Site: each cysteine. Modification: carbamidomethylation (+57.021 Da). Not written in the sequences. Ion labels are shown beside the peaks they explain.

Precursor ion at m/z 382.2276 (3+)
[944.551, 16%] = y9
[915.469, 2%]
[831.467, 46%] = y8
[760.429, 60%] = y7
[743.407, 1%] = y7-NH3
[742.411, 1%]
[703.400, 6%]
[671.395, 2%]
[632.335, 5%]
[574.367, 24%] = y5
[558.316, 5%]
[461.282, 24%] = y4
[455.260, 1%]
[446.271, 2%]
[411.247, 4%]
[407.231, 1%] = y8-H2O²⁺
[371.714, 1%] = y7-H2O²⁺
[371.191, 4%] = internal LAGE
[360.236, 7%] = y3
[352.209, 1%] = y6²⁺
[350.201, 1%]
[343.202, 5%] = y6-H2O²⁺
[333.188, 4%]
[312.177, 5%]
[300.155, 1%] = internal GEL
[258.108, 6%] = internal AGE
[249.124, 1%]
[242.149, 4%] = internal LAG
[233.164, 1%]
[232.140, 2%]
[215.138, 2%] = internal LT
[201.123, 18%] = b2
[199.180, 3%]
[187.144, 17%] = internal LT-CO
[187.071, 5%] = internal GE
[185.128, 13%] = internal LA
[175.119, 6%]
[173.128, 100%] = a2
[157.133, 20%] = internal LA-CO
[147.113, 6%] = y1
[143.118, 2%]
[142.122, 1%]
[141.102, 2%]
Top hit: SLLAGELTGRK
Probability correct: 99%
Calculated monoisotopic mass: 1143.6612 Da
Error: -0.2 ppm
From protein: phosphoglucomutase (alpha-D-glucose-1,6-bisphosphate-dependent) (pgm-1, Q21742)
Precursor neutral mass: 1143.661 Da
Residues whose order the peaks leave open: S1-L2, G9-R10

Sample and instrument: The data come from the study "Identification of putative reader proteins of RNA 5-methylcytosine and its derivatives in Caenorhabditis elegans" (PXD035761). This one is from Caenorhabditis elegans. Recorded for this sample: material: whole worm lysate, RNA bait pulldown; time: gravid adult; medium: NGM plates with E. coli HB101. The proteins underwent trypsin digestion. For these measurements the instrument was Q Exactive. Fragment m/z values are singly charged equivalents where a charge could be assigned, and as recorded otherwise.